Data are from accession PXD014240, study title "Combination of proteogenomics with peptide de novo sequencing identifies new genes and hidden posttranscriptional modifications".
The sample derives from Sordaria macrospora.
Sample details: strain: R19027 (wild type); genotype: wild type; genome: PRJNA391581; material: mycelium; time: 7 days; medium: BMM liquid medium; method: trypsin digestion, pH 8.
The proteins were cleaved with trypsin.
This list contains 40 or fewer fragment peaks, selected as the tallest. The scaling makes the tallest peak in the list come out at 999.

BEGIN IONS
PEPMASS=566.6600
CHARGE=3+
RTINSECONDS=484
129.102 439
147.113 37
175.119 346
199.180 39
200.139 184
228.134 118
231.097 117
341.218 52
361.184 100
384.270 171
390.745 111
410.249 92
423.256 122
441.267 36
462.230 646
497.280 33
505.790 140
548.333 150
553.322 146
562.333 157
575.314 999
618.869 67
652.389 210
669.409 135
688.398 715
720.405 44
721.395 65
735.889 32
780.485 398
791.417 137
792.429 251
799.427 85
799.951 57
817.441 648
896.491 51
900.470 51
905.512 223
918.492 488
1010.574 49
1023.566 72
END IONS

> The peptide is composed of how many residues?
Its length is 15 residues.

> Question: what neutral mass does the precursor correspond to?
1696.958 Da; that is (m/z − 1.00728) times 3.

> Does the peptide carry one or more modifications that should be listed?
None to report.

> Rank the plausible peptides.
VKRPGNKTEILTADR (prob. 99%)

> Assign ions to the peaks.
  575.31 y5
  688.40 y6
  817.44 y7
  462.23 y4
  918.49 y8
  780.49 b7
  175.12 y1
  652.39 b6
  384.27 b3
  562.33 b10++
  553.32 b10-H2O++
  505.79 b9++
  231.10 int. TE
  390.75 b7++
  361.18 y3
  799.43 y7-H2O
  618.87 b11++
  799.95 y14++
  900.47 y8-H2O
  1010.57 b9
  441.27 b8++
  497.28 b9-NH3++